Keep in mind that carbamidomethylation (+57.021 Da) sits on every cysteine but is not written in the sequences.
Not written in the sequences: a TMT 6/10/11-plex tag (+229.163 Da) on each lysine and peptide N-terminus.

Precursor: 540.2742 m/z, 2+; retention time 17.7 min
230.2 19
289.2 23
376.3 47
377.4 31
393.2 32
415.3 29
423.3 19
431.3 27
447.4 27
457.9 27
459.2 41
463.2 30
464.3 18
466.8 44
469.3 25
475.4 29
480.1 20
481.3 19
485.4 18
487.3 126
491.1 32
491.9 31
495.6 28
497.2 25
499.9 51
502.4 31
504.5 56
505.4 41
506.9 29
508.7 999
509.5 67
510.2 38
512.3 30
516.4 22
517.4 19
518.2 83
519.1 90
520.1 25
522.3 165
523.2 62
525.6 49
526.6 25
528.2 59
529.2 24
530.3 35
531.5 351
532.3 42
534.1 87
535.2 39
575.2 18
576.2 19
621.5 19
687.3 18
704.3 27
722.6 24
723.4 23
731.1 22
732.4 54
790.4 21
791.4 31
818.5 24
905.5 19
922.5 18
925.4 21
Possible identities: {"YSHSNSR": "90%"}
Mods: only the fixed ones; Chemical formula: C42[13C]4H71N14[15N]O15; Calculated monoisotopic mass: 1078.5359 Da; Intensity explained: 15%; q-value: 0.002; Protein: Elongator complex protein 1 (ELP1, O95163); Taxon: Homo sapiens
Assigned peaks:
- 376.3: y3
- 393.2: b1
- 463.2: y4
- 531.5: prec-H2O^2
- 704.3: b4
- 818.5: b5
- 905.5: b6

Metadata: The material is from Homo sapiens. The sample: fraction: 5. The enzyme used for digestion was trypsin. MS2 spectra: CID, acquired on Orbitrap Fusion Lumos. Fragment masses are of low resolution, good to about 0.5 m/z.